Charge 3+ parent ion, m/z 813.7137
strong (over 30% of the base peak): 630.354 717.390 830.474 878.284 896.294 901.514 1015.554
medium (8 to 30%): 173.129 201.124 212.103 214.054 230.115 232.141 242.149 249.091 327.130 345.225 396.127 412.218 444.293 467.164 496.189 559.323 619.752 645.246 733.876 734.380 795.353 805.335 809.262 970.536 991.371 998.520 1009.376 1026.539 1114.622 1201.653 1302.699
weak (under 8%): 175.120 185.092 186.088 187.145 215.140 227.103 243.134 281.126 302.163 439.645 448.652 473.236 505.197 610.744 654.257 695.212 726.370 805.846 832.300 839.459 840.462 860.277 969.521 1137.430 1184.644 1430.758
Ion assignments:
mz,ion
175.12,y1 +R
232.14,y2 +G
345.23,y3 +L
444.29,y4 +V
559.32,y5 +D
630.35,y6 +A
717.39,y7 +S
830.47,y8 +L
901.51,y9 +A
1015.55,y10 +N
1114.62,y11 +V
1201.65,y12 +S
1302.70,y13 +T
1430.76,y14 +Q
249.09,b2 +TM[+15.9949]
396.13,b3 +M[+15.9949]
467.16,b4 +A
809.26,b7 +C[+125.0477]GG
896.29,b8 +S
1009.38,b9 +I
1137.43,b10 +Q
998.52,y10-NH3
185.09,b2-CH4SO
832.30,b8-CH4SO
878.28,b8-H2O
991.37,b9-H2O
173.13,int(SI-CO)
186.09,int(NA)
201.12,int(SI)
212.10,int(QT-H2O)
230.12,int(QT)
242.15,int(IQ)
Putative IDs:
1) TM[+15.9949]M[+15.9949]AC[+125.0477]GGSIQTSVNALSADVLGR (0.90)
Protein: T-complex protein 1 subunit eta (CCT7, Q99832); Protein positions: 322-344; Organism: Homo sapiens

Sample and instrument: The sample originates from Homo sapiens. Sample details: strain: HAP1; material: cells; dose: 5 µM; time: 4 hours; extract: diGly (ubiquitin remnant) peptide enrichment. The sample was digested using trypsin. Acquisition: HCD on Q Exactive Plus.